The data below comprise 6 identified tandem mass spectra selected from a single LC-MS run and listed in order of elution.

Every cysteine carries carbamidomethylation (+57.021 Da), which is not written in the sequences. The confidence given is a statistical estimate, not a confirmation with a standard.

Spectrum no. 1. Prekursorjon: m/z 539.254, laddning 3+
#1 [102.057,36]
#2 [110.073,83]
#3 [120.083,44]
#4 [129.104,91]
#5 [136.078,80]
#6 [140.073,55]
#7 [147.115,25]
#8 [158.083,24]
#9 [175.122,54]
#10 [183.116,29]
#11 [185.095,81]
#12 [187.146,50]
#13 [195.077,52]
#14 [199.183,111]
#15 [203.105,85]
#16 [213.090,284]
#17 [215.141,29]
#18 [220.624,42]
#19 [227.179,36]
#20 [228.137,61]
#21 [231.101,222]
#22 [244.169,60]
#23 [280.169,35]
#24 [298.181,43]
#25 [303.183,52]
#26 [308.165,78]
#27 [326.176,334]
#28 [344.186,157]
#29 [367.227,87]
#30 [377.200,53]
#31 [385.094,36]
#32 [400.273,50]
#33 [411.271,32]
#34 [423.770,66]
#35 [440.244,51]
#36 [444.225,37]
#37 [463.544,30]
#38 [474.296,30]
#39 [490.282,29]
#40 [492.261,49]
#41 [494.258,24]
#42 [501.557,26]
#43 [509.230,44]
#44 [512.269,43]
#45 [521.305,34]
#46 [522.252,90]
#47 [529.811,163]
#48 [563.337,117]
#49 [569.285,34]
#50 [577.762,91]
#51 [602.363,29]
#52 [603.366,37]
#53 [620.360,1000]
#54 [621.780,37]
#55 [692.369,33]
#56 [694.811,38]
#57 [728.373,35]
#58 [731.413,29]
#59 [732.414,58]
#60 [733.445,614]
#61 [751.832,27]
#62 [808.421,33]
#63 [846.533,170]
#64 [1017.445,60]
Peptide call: LNFSHGDFEEHGAR
Assignment confidence: 90%
Close rivals: none
Ions assigned:
m/z 102.057: immonium E
m/z 110.073: immonium H
m/z 120.083: immonium F
m/z 175.122: y(1)
m/z 220.624: y(4)²⁺
m/z 228.137: b(2)
m/z 303.183: y(3)
m/z 440.244: y(4)
m/z 444.225: b(4)-H2O
m/z 463.544: y(12)³⁺
m/z 501.557: y(13)³⁺
m/z 509.230: y(9)²⁺
m/z 569.285: y(5)
m/z 577.762: y(10)²⁺
m/z 694.811: y(12)²⁺
m/z 751.832: y(13)²⁺
m/z 1017.445: y(9)
Another precursor seems to contribute: ETIIGYRPK (2+, m/z 538.82): y(1) 147.115, b(2) 231.101, y(2) 244.169, b(3) 344.186, y(3) 400.273, y(4) 563.337, y(5) 620.360, y(6) 733.445, y(7) 846.533

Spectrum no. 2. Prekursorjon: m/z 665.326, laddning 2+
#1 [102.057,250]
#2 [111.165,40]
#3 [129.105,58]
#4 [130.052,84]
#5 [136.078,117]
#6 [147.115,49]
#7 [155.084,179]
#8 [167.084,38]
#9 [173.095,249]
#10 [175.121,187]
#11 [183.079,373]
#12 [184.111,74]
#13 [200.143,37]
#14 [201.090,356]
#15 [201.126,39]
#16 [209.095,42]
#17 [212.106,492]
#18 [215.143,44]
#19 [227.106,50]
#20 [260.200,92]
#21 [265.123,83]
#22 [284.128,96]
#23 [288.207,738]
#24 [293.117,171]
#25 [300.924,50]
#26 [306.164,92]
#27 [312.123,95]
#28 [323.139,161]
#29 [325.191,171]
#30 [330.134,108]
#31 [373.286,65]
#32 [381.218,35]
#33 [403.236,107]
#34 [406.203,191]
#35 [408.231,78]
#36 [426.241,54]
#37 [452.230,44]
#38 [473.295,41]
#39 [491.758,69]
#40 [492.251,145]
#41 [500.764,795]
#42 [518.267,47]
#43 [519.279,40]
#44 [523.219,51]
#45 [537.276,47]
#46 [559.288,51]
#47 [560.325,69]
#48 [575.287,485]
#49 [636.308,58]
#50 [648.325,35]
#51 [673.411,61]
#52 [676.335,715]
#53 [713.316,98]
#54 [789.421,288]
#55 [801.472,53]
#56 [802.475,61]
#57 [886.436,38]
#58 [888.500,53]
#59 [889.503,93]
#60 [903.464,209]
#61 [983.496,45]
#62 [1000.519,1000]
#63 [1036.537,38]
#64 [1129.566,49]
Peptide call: EAEPNLTGDDIR
Assignment confidence: 99%
Close rivals: none
Ions assigned:
m/z 102.057: a(1)
m/z 173.095: a(2)
m/z 175.121: y(1)
m/z 183.079: b(2)-H2O
m/z 184.111: int(PN-CO)
m/z 201.090: b(2)
m/z 209.095: int(EP-H2O)
m/z 212.106: int(PN)
m/z 215.143: int(LT)
m/z 227.106: int(EP)
m/z 288.207: y(2)
m/z 312.123: b(3)-H2O
m/z 325.191: int(PNL)
m/z 330.134: b(3)
m/z 403.236: y(3)
m/z 426.241: int(PNLT)
m/z 491.758: y(9)-H2O²⁺
m/z 492.251: y(9)-NH3²⁺
m/z 500.764: y(9)²⁺
m/z 518.267: y(4)
m/z 523.219: b(5)-H2O
m/z 575.287: y(5)
m/z 636.308: b(6)-H2O
m/z 676.335: y(6)
m/z 789.421: y(7)
m/z 886.436: y(8)-NH3
m/z 903.464: y(8)
m/z 983.496: y(9)-NH3
m/z 1000.519: y(9)
m/z 1129.566: y(10)
Another precursor seems to contribute: YEM(ox)SGALSGLQR (2+, m/z 664.33): b(2) 293.117, y(5) 560.325, y(6) 673.411, y(8) 801.472, y(9) 888.500

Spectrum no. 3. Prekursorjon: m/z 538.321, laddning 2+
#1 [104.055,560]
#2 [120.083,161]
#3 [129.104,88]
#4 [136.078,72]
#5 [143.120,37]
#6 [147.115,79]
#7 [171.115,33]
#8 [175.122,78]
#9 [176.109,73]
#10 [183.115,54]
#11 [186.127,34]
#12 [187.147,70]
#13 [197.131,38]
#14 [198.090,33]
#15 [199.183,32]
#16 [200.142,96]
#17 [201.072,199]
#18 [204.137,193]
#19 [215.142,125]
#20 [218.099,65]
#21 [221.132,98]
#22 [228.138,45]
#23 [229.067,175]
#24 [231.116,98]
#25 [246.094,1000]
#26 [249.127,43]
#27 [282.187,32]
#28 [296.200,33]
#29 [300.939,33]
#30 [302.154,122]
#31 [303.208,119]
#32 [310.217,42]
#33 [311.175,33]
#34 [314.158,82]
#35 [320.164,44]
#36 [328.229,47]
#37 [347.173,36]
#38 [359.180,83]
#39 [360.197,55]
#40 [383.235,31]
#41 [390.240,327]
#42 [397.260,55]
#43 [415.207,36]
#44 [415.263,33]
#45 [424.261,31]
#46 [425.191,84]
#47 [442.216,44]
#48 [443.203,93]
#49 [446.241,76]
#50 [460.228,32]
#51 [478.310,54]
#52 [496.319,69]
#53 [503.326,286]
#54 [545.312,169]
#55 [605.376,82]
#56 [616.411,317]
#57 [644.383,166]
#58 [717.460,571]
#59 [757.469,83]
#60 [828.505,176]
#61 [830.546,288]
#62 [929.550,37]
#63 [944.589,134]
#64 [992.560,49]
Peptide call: MNITIISVGK
Assignment confidence: 99%
Close rivals: none
Ions assigned:
m/z 104.055: immonium M
m/z 129.104: y(1)-H2O
m/z 147.115: y(1)
m/z 186.127: y(2)-H2O
m/z 187.147: int(IT-CO)
m/z 197.131: int(IT-H2O)
m/z 200.142: int(NI-CO)
m/z 204.137: y(2)
m/z 215.142: int(IT)
m/z 218.099: a(2)
m/z 228.138: int(NI)
m/z 229.067: b(2)-NH3
m/z 246.094: b(2)
m/z 303.208: y(3)
m/z 310.217: int(ITI-H2O)
m/z 328.229: int(ITI)
m/z 359.180: b(3)
m/z 390.240: y(4)
m/z 415.263: int(TIIS)
m/z 442.216: b(4)-H2O
m/z 443.203: b(4)-NH3
m/z 460.228: b(4)
m/z 503.326: y(5)
m/z 616.411: y(6)
m/z 717.460: y(7)
m/z 830.546: y(8)
m/z 944.589: y(9)
Another precursor seems to contribute: FTALVVVGDR (2+, m/z 538.82): y(1) 175.122, b(2) 249.127, b(3) 320.164, y(3) 347.173, y(4) 446.241, y(5) 545.312, y(6) 644.383, y(7) 757.469, y(8) 828.505, y(9) 929.550

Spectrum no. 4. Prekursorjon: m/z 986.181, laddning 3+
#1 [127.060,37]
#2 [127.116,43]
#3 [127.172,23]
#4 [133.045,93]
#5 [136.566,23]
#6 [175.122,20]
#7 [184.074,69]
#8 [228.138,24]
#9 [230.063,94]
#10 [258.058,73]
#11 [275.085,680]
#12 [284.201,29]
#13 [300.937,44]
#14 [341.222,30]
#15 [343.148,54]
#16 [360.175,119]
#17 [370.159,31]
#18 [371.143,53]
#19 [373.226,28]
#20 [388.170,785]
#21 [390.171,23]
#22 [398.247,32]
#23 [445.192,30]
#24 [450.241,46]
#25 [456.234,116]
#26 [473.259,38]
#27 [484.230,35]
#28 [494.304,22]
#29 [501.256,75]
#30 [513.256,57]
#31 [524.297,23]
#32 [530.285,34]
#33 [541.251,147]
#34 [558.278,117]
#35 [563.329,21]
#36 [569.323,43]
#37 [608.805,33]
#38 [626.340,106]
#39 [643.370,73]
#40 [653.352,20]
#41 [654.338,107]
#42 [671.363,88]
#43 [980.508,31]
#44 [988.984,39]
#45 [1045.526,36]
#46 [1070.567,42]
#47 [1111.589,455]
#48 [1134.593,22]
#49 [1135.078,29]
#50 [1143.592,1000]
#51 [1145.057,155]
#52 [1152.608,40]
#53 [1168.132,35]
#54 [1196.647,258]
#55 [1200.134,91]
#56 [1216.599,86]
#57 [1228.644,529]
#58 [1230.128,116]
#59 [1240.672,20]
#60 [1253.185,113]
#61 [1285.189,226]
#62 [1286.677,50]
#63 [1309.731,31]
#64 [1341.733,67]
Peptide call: CNLLGLPVITATQMLDSM(ox)QNNPRPTR
Assignment confidence: 90%
Close rivals: none
Ions assigned:
m/z 133.045: a(1)
m/z 175.122: y(1)
m/z 228.138: int(NL)
m/z 258.058: b(2)-NH3
m/z 275.085: b(2)
m/z 284.201: int(LLG)
m/z 341.222: int(NLL)
m/z 360.175: a(3)
m/z 370.159: b(3)-H2O
m/z 371.143: b(3)-NH3
m/z 373.226: y(3)
m/z 388.170: b(3)
m/z 398.247: int(NLLG)
m/z 473.259: a(4)
m/z 484.230: b(4)-NH3
m/z 501.256: b(4)
m/z 530.285: a(5)
m/z 541.251: b(5)-NH3
m/z 558.278: b(5)
m/z 608.805: y(10)²⁺
m/z 643.370: a(6)
m/z 653.352: b(6)-H2O
m/z 654.338: b(6)-NH3
m/z 671.363: b(6)
m/z 980.508: precursor-NH3³⁺
m/z 988.984: y(17)²⁺
m/z 1045.526: y(18)²⁺
m/z 1111.589: y(20)-CH4SO²⁺
m/z 1134.593: y(20)-H2O²⁺
m/z 1135.078: y(20)-NH3²⁺
m/z 1143.592: y(20)²⁺
m/z 1152.608: y(10)-CH4SO
m/z 1168.132: y(21)-CH4SO²⁺
m/z 1196.647: y(22)-CH4SO²⁺
m/z 1200.134: y(21)²⁺
m/z 1216.599: y(10)
m/z 1228.644: y(22)²⁺
m/z 1253.185: y(23)-CH4SO²⁺
m/z 1285.189: y(23)²⁺
m/z 1309.731: y(24)-CH4SO²⁺
m/z 1341.733: y(24)²⁺

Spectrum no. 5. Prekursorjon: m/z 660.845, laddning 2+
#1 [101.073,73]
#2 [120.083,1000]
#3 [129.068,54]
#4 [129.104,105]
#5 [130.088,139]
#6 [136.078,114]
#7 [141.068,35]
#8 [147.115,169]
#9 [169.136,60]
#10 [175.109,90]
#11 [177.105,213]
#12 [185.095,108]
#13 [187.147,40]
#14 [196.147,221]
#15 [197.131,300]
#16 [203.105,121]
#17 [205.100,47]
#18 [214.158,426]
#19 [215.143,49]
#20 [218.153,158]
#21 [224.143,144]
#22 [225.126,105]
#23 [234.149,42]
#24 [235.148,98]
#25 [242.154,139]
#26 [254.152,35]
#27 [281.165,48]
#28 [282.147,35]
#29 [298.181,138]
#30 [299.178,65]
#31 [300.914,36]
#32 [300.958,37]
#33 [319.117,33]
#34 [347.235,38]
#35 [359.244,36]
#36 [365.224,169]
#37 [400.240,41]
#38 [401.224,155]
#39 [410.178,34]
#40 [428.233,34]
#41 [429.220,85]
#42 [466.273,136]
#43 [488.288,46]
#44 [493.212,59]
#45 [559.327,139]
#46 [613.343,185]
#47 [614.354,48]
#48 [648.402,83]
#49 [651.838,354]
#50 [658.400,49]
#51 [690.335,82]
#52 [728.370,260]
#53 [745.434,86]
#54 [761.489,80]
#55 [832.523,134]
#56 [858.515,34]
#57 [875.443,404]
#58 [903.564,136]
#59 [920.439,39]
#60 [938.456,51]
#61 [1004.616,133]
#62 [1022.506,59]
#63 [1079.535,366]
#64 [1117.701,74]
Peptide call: QLGFFDFTFAK
Assignment confidence: 99%
Close rivals: none
Ions assigned:
m/z 101.073: a(1)
m/z 120.083: immonium F
m/z 129.104: y(1)-H2O
m/z 130.088: y(1)-NH3
m/z 147.115: y(1)
m/z 177.105: int(GF-CO)
m/z 205.100: int(GF)
m/z 214.158: a(2)
m/z 218.153: y(2)
m/z 224.143: b(2)-H2O
m/z 225.126: b(2)-NH3
m/z 242.154: b(2)
m/z 281.165: b(3)-H2O
m/z 282.147: b(3)-NH3
m/z 299.178: b(3)
m/z 365.224: y(3)
m/z 410.178: int(FFD)
m/z 428.233: b(4)-H2O
m/z 429.220: b(4)-NH3
m/z 466.273: y(4)
m/z 613.343: y(5)
m/z 651.838: precursor-H2O²⁺
m/z 690.335: b(6)-H2O
m/z 728.370: y(6)
m/z 875.443: y(7)
m/z 938.456: b(8)-H2O
m/z 1022.506: y(8)
m/z 1079.535: y(9)
Another precursor seems to contribute: TTLTAAITTVLSK (2+, m/z 660.40): b(2) 203.105, y(2) 234.149, y(3) 347.235, y(6) 648.402, y(7) 761.489, y(8) 832.523, y(9) 903.564, y(10) 1004.616, y(11) 1117.701

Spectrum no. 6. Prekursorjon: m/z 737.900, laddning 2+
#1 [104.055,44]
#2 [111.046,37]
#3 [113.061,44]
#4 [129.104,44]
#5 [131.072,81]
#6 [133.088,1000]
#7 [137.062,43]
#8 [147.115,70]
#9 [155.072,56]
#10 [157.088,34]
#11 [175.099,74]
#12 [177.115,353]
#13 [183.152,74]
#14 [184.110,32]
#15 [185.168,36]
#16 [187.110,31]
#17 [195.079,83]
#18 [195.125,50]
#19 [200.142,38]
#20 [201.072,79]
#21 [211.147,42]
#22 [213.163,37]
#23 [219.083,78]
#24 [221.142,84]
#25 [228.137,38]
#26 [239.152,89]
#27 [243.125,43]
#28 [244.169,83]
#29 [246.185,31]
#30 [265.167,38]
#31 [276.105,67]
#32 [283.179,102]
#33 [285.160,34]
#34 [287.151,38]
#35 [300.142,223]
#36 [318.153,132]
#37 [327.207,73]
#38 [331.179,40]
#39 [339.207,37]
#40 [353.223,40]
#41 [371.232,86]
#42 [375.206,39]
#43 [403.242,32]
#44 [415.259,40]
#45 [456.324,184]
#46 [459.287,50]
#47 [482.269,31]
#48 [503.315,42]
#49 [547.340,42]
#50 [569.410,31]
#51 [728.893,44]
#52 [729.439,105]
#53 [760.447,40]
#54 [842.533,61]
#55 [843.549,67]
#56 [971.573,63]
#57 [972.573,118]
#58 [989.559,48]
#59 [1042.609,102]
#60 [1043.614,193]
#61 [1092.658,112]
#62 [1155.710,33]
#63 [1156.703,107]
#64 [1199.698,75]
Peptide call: QM(ox)PIWIDAFLPK
Assignment confidence: 90%
Close rivals: none
Ions assigned:
m/z 104.055: immonium M
m/z 129.104: y(1)-H2O
m/z 147.115: y(1)
m/z 244.169: y(2)
m/z 276.105: b(2)
m/z 728.893: precursor-H2O²⁺
m/z 989.559: y(8)
m/z 1199.698: y(10)

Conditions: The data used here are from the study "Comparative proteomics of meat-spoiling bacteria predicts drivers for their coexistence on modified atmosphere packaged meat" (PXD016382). The sample: material: bacterial cells; medium: meat simulation medium; time: exponential growth phase. The proteins were cleaved with trypsin. The mass spectrometer used was Q Exactive HF-X, with HCD as the fragmentation method.